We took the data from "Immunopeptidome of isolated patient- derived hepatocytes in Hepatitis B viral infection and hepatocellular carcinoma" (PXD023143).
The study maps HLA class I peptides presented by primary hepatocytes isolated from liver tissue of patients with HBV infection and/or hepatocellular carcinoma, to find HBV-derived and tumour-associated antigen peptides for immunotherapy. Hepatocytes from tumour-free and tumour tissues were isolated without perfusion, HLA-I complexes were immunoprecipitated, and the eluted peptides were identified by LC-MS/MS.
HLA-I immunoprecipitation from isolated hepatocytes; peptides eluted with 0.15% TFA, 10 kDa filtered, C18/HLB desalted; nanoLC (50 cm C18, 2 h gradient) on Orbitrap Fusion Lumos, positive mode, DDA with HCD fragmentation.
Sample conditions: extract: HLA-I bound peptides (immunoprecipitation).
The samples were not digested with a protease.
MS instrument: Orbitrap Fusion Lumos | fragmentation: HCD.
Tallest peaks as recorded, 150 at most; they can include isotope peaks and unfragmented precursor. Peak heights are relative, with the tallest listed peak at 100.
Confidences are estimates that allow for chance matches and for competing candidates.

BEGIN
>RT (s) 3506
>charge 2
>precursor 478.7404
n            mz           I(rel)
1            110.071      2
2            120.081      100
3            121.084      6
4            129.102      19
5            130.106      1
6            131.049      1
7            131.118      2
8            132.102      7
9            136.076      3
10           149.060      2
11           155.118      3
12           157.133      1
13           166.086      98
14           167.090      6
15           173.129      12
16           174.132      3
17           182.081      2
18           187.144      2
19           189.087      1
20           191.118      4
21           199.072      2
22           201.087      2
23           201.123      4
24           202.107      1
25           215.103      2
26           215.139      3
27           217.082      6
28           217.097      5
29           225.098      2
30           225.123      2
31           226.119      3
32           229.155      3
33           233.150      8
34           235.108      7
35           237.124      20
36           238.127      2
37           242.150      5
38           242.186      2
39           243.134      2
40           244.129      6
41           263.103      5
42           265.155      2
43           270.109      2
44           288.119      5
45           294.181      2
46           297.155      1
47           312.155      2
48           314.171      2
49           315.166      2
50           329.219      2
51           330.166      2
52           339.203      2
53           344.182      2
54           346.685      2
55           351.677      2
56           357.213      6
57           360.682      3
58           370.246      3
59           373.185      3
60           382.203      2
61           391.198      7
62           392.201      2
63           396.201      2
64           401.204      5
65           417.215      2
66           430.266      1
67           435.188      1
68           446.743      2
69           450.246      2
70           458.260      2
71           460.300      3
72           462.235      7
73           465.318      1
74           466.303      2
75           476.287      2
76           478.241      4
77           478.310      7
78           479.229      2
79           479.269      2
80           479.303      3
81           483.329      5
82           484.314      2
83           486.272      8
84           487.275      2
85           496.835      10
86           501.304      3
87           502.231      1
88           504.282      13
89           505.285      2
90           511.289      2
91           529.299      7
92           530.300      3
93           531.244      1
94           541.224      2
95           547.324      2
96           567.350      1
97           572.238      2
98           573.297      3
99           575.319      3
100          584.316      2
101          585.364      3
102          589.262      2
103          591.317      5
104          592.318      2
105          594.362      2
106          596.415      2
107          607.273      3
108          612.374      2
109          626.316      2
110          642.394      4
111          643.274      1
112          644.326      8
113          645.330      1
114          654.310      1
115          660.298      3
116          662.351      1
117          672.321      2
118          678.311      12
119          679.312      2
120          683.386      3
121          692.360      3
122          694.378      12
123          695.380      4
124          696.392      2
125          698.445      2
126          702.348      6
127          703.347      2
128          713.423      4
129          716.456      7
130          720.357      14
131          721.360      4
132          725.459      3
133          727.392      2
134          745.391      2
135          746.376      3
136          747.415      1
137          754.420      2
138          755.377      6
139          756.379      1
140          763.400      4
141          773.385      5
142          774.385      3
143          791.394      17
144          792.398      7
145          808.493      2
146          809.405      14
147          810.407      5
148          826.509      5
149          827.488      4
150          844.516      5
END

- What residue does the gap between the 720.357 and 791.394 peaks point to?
  Spacing 71.037 -> alanine (A), residue mass 71.037.

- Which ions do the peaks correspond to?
  166.09 = y(1) +F, 237.12 = y(2) +A, 694.38 = y(6), 809.41 = y(7) +D, 263.10 = b(2) +FD, 391.20 = b(3) +K, 504.28 = b(4) +I, 591.32 = b(5) +S, 720.36 = b(6) +E, 360.68 = b(6)(2+), 791.39 = b(7) +A, 396.20 = b(7)(2+), 435.19 = y(4)-18, 373.19 = b(3)-18, 486.27 = b(4)-18, 244.13 = b(4)-17(2+), 702.35 = b(6)-18, 351.68 = b(6)-18(2+), 773.39 = b(7)-18, 235.11 = a(2), 476.29 = a(4), 692.36 = a(6), 763.40 = a(7), 173.13 = int. IS-28, 189.09 = int. SE-28, 199.07 = int. SE-18, 201.09 = int. EA, 201.12 = int. IS, 217.08 = int. SE, 242.19 = int. KI, 270.11 = int. SEA-18, 288.12 = int. SEA, 312.16 = int. ISE-18, 329.22 = int. KIS, 330.17 = int. ISE, 357.21 = int. DKI, 401.20 = int. ISEA, 458.26 = int. KISE, 120.08 = imm. F, 121.08 = imm. F isotope, 167.09 = y(1) isotope, 174.13 = int. IS-28 isotope, 238.13 = y(2) isotope, 392.20 = b(3) isotope, 487.28 = b(4)-18 isotope, 505.29 = b(4) isotope, 592.32 = b(5) isotope, 695.38 = y(6) isotope, 703.35 = b(6)-18 isotope, 721.36 = b(6) isotope, 774.39 = b(7)-18 isotope, 792.40 = b(7) isotope, 810.41 = y(7) isotope

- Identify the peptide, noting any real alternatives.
  FDKISEAF, probability 99%
Probable co-eluting peptide: IQKIIETL (2+, m/z 479.30): 132.10 = y(1), 233.15 = y(2), 242.15 = b(2), 370.25 = b(3), 483.33 = b(4), 596.42 = b(5), 716.46 = y(6), 725.46 = b(6), 826.51 = b(7), 844.52 = y(7)